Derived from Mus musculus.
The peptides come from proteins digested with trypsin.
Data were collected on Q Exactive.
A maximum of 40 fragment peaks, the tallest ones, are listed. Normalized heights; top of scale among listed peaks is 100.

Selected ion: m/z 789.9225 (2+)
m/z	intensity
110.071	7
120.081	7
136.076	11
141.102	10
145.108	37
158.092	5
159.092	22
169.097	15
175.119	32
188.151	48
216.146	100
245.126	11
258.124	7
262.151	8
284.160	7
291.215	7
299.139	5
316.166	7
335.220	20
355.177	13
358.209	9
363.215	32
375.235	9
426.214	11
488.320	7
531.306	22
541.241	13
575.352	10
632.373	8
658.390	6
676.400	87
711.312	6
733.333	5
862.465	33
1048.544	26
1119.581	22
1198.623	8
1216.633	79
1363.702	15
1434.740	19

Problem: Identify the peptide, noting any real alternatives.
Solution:
- (+144.10)-AFPAWADTSILSR, 99%

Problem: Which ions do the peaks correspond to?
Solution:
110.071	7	?
120.081	7	F immonium
136.076	11	?
141.102	10	int. PA-CO
145.108	37	cleaved tag
158.092	5	y(1)-NH3
159.092	22	W immonium
169.097	15	int. PA
175.119	32	y(1)
188.151	48	a(1)
216.146	100	b(1)
245.126	11	y(2)-NH3
258.124	7	int. AW
262.151	8	y(2)
284.160	7	?
291.215	7	?
299.139	5	?
316.166	7	int. FPA
335.220	20	a(2)
355.177	13	int. PAW
358.209	9	y(3)-NH3
363.215	32	b(2)
375.235	9	y(3)
426.214	11	int. PAWA
488.320	7	y(4)
531.306	22	b(4)
541.241	13	int. PAWAD
575.352	10	y(5)
632.373	8	?
658.390	6	y(6)-H2O
676.400	87	y(6)
711.312	6	?
733.333	5	?
862.465	33	y(8)
1048.544	26	y(9)
1119.581	22	y(10)
1198.623	8	y(11)-H2O
1216.633	79	y(11)
1363.702	15	y(12)
1434.740	19	?

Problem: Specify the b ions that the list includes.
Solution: b1, b2 and b4.